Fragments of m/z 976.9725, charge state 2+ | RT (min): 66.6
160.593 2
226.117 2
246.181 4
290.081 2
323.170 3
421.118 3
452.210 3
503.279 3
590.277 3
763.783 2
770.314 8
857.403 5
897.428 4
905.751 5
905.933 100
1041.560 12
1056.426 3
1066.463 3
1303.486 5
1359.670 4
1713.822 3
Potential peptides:
1) AAPPQESGC[+71.0371]PAQLEEQVK: 0.40
Neutral mass: 1951.930 Da
Peak annotations: 246.181 y2; 503.279 y4; 1041.560 y9; 1359.670 y12; 1713.822 y15; 857.403 y15 2+; 905.933 y16 2+; 897.428 y16-NH3 2+; 226.117 internal-PQ; 323.170 internal-PPQ

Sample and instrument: The sample derives from Mus musculus. Proteins were digested with trypsin. For these measurements the instrument was Q Exactive Plus.